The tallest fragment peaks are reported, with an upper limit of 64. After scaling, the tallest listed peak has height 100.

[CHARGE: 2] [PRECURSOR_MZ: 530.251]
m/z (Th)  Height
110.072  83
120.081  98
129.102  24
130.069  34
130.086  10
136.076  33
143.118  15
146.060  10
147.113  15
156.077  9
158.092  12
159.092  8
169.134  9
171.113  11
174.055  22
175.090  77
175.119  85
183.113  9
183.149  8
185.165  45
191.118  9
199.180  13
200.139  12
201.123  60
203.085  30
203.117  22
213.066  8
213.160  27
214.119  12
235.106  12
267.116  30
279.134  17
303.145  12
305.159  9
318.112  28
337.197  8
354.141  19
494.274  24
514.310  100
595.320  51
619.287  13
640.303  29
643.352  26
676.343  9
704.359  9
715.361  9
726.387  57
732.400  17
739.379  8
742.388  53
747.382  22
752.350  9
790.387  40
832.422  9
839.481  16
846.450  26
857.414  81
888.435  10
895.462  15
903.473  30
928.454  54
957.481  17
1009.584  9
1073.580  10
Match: MADFTATFR - 99%
Modifications: none
Formula: C47H70N12O14S
Matched intensity: 35%
Order not shown by the fragments: A6-F8
Fragment ions:
ion	m/z
y1	175.119
y4	494.274
y5	595.320
y6	742.388
y7	857.414
y8	928.454
b2	203.085
b3	318.112
y1-NH3	158.092
y2-NH3	305.159
a2	175.090
imm. F	120.081

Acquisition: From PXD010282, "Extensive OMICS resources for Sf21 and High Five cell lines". Organisms in this study: Spodoptera frugiperda and Trichoplusia ni. Experimental condition: strain: Sf21; material: cells; extract: tryptic peptides, high pH reversed-phase prefractionated; method: MaxQuant Andromeda peak list, HCD FTMS. The digesting enzyme was trypsin. Where isotope peaks gave a fragment's charge, it was converted to its singly charged m/z.